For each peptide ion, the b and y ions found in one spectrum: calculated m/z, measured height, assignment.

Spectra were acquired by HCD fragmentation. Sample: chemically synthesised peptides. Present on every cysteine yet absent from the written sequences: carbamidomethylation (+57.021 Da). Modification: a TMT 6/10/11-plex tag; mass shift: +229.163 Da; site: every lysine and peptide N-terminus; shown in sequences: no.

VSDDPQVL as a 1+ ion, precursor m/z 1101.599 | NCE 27
329.239	7	b1
416.271	3	b2
456.282	2	y4
531.298	18	b3
646.325	100	b4
743.377	2	b5
871.436	11	b6
970.504	19	b7

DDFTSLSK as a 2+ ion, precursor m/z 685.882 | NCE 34
345.197	39	b1
376.276	33	y1
460.224	100	b2
463.308	43	y2
576.392	15	y3
607.292	20	b3
663.424	26	y4
708.340	19	b4
764.472	20	y5
795.372	18	b5
908.456	12	b6
911.540	26	y6
995.488	8	b7
1026.567	12	y7

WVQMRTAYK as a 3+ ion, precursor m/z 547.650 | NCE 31
270.173	6	y2++
376.276	87	y1
416.250	33	b1
434.266	9	y5++
465.763	69	b5++
499.786	9	y6++
515.318	44	b2
516.287	17	b6++
539.339	100	y2
551.805	10	b7++
563.816	15	y7++
610.376	64	y3
613.350	59	y8++
633.337	19	b8++
643.377	75	b3
711.424	99	y4
774.417	26	b4

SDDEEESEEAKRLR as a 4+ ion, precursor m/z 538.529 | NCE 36
175.119	26	y1
222.656	2	y3++
288.203	5	y2
291.538	25	y5+++
317.202	4	b1
334.552	30	y6+++
377.566	5	y7+++
401.285	3	y4++
406.577	67	y8+++
432.229	24	b2
436.803	11	y5++
449.591	49	y9+++
492.605	36	y10+++
501.324	22	y6++
535.620	41	y11+++
547.256	100	b3
565.846	25	y7++
573.962	17	y12+++
609.362	71	y8++
612.304	3	y13+++
621.971	20	b12+++
659.665	21	b13+++
673.883	39	y9++
676.299	69	b4
738.404	11	y10++
802.926	2	y11++
805.341	34	b5
854.402	1	b11++
917.953	3	y13++
934.384	10	b6
1021.416	2	b7
1150.458	2	b8

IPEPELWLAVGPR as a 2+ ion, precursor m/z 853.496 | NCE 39
175.119	2	y1
272.172	6	y2
329.193	7	y3
343.254	87	b1
428.262	5	y4
440.307	2	b2
499.299	7	y5
569.350	12	b3
612.383	7	y6
795.445	6	b5
798.462	8	y7
908.529	8	b6
911.546	15	y8
1040.589	2	y9
1094.608	4	b7
1137.641	39	y10
1207.692	2	b8
1266.684	3	y11
1278.729	2	b9
1363.737	100	y12

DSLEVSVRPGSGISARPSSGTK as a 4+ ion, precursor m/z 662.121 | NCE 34
345.197	17	b1
403.234	25	y6++
510.953	17	y14+++
534.345	17	y3
545.313	8	b3
558.317	58	b8++
614.341	75	b16+++
621.377	17	y4
645.372	8	y11++
658.043	100	y18+++
674.356	58	b4
707.380	8	b12++
708.409	8	y5
717.399	8	y13++
763.922	8	b13++
765.925	100	y14++
767.762	33	y21+++
773.424	8	b5
805.462	42	y6
807.438	8	b14++